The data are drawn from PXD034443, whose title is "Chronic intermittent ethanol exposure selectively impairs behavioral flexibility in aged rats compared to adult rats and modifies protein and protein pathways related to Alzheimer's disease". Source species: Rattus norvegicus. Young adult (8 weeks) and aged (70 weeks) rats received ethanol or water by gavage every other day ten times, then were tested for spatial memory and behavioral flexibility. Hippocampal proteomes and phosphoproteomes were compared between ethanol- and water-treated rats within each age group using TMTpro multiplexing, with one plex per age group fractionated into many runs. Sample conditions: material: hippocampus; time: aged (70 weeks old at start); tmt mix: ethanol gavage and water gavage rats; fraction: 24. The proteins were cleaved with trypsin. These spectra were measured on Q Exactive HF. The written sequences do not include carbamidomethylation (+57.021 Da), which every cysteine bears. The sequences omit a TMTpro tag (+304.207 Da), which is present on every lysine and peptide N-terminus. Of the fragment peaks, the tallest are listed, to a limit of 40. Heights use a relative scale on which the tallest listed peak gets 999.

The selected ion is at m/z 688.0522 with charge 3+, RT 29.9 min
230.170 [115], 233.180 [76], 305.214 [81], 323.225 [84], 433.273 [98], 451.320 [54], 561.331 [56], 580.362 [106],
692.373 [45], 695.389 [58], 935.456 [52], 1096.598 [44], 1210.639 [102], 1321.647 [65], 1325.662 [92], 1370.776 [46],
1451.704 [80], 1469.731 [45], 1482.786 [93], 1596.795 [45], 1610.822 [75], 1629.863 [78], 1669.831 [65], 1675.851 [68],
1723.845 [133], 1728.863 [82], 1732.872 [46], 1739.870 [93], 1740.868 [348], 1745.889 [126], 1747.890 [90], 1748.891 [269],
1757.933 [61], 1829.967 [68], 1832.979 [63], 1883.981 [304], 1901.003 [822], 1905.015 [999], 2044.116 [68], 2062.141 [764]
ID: QQMNEKDEK, probability 90%
Elemental formula: C69[13C]21H151N17[15N]6O28S | Calculated monoisotopic mass: 2061.1346 Da | Error: +0.1 ppm | Precursor neutral mass: 2061.135 Da | Stretches of unproven order: N4-E5
Annotated peaks:
305.214 → tag ion
433.273 → b1
451.320 → y1
561.331 → b2
580.362 → y2
692.373 → b3
695.389 → y3
935.456 → b5
1370.776 → y6
1482.786 → b7
1629.863 → y8
2062.141 → p